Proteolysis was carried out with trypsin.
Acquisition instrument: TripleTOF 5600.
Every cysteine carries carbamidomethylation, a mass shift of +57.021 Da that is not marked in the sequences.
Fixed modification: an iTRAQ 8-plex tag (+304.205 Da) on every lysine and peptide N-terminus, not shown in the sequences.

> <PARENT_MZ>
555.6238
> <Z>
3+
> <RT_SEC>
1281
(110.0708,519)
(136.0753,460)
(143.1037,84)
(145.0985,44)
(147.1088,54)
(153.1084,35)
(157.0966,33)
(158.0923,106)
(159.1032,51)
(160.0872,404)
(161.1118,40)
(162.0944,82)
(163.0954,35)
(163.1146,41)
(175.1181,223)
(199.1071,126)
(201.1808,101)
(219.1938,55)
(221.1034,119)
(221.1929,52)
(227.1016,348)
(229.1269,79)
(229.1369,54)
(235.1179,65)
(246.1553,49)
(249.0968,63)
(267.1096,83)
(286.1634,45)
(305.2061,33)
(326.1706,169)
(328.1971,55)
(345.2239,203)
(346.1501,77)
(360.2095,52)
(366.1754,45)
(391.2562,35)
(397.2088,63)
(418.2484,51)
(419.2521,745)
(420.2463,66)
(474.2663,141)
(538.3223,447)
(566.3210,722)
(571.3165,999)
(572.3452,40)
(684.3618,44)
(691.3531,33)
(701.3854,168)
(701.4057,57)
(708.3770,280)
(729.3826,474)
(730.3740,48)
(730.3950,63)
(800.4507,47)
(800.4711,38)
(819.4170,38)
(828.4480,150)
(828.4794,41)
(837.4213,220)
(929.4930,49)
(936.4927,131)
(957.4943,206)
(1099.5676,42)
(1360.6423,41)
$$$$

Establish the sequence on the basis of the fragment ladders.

Converting the precursor at m/z 555.6238 (3+) to neutral mass gives 1663.850 Da.

Take water plus a proton (19.018) as the start and read the y series from the C-terminus:
y1 175.1181: +156.1003 = R
y2 246.1553: +71.0372 = A
y3 345.2239: +99.0686 = V
y4 474.2663: +129.0424 = E
y5 571.3165: +97.0502 = P
y6 708.3770: +137.0605 = H
y7 837.4213: +129.0443 = E
y8 936.4927: +99.0714 = V
y9 1099.5676: +163.0749 = Y
Going from the last y ion to the whole peptide (MH+): 565.29 = maybe C(+57.02) + T, or M(+15.99) + N, after taking off the terminal +304.21; order not shown

Reading from the N-terminal end, the b series starts at a proton (1.007):
b1 419.2521: +418.2448 = N with the terminal +304.21
b2 566.3210: +147.0689 = F
b3 729.3826: +163.0616 = Y
b4 828.4480: +99.0654 = V
b5 957.4943: +129.0463 = E

Matched peptide: NFYVEHPEVAR. Calculated mass: 1663.863 Da.

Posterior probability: 99%
Identified fragments:
Imm-H	110.0708
Imm-Y	136.0753
y1-NH3	158.0923
y1	175.1181
PE-CO internal	199.1071
PE internal	227.1016
y2-NH3	229.1269
HP internal	235.1179
y2	246.1553
EH-H2O internal	249.0968
EH internal	267.1096
y5(2+)	286.1634
PEV internal	326.1706
y3-NH3	328.1971
y3	345.2239
VEH internal	366.1754
a1	391.2562
PEVA internal	397.2088
b1	419.2521
y4	474.2663
a2	538.3223
b2	566.3210
y5	571.3165
y6-NH3	691.3531
a3	701.3854
y6	708.3770
b3	729.3826
y7-H2O	819.4170
b4	828.4480
y7	837.4213
y8	936.4927
b5	957.4943
y9	1099.5676